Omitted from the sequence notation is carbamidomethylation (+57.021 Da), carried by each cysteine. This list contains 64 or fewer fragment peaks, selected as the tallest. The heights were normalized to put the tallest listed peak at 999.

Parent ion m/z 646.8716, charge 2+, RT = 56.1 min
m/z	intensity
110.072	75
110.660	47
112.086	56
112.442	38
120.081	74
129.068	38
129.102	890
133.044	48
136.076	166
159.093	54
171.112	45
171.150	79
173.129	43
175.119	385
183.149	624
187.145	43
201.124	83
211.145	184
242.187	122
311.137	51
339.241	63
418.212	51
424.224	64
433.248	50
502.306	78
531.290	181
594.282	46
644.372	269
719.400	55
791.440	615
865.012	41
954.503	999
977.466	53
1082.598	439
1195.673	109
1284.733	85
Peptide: PLKYFIIQDR
ID confidence: very strong, 99%
Modified residues: none
Elemental formula: C62H97N15O15
Calculated mass: 1291.7289 Da
Backbone bonds with an ion: 8 of 9
Source protein: Uromodulin (UMOD, P07911)
Organism: Homo sapiens
Peptide ends: one end was not made by the enzyme
Annotation: 112.086 [imm R-NH3], 120.081 [imm F], 136.076 [imm Y], 175.119 [y1], 183.149 [a2], 211.145 [b2], 242.187 [internal-LK], 311.137 [internal-YF], 339.241 [b3], 418.212 [y3], 424.224 [internal-YFI], 502.306 [b4], 531.290 [y4], 644.372 [y5], 791.440 [y6], 954.503 [y7], 1082.598 [y8], 1195.673 [y9]

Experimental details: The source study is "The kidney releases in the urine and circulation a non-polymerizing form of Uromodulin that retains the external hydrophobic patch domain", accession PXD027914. Source species: Homo sapiens. Sample conditions: material: urine; method: Orbitrap Exploris 480, FAIMS 3 compensation voltages, 180 min gradient. Protein cleavage by trypsin. MS2 fragmentation method: HCD.